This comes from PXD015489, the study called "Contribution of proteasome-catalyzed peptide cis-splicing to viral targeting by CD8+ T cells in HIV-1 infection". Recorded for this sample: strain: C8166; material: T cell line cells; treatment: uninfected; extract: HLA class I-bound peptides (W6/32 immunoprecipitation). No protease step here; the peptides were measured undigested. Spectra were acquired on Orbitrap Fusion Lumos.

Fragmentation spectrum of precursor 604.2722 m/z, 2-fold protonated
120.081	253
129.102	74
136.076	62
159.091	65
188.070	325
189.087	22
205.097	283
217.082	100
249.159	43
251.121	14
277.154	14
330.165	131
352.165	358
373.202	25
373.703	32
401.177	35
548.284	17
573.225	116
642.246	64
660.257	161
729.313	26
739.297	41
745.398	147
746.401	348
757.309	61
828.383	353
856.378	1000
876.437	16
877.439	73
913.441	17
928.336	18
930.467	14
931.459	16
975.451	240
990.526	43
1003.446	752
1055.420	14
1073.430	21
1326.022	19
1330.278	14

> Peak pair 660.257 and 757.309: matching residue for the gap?
The step is 97.052; proline (P) has residue mass 97.053 and matches it.

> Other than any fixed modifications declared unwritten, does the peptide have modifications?
None.

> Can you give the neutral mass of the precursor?
M = (m/z − 1.00728) × 2 = 1206.530 Da.

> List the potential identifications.
REDGDSPVFW, 0.99

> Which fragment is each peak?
{"120.081": "immonium F", "159.091": "immonium W", "205.097": "y1", "352.165": "y2", "401.177": "b3", "548.284": "y4", "573.225": "b5", "642.246": "b6-H2O", "660.257": "b6", "729.313": "a7", "739.297": "b7-H2O", "757.309": "b7", "828.383": "a8", "856.378": "b8", "975.451": "a9", "1003.446": "b9"}

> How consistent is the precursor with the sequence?
Using the theoretical m/z of 604.2726, one obtains an error of -0.6 ppm.